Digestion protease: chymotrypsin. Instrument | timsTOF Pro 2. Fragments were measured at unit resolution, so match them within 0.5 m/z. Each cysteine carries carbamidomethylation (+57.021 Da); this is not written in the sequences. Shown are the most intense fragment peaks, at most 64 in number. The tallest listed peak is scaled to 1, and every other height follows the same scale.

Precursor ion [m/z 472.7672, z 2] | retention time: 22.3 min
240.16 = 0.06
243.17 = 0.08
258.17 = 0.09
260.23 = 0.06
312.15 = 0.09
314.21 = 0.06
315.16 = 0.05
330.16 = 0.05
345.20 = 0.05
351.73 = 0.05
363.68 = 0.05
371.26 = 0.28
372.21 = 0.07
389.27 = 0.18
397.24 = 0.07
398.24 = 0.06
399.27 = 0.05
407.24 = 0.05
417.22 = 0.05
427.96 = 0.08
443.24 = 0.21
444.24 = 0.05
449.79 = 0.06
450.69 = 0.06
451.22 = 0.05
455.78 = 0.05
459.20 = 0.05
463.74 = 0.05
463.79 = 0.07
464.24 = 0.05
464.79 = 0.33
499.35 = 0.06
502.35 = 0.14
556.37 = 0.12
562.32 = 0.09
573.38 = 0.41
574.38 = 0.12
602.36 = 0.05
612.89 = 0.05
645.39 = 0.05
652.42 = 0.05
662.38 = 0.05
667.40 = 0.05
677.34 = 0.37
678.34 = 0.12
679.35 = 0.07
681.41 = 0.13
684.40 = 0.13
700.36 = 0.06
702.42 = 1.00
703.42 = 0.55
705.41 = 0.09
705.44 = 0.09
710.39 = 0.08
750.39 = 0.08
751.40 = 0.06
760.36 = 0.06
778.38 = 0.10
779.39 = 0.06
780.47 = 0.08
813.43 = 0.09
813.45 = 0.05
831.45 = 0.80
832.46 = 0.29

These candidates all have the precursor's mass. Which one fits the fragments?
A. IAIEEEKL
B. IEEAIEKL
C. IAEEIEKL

B fits best. The b and y ions that match come to 7 for A, 13 for B and 10 for C.

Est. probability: 99%
Peaks accounted for: 260.23 [y2 +KL], 389.27 [y3 +E], 502.35 [y4 +I], 573.38 [y5 +A], 702.42 [y6 +E], 351.73 [y6++], 831.45 [y7 +E], 243.17 [b2 +IE], 443.24 [b4 +EA], 556.37 [b5 +I], 813.43 [b7 +EK], 371.26 [y3-H2O], 684.40 [y6-H2O], 667.40 [b6-H2O], 444.24 [b4 iso1], 574.38 [y5 iso1], 703.42 [y6 iso1], 832.46 [y7 iso1]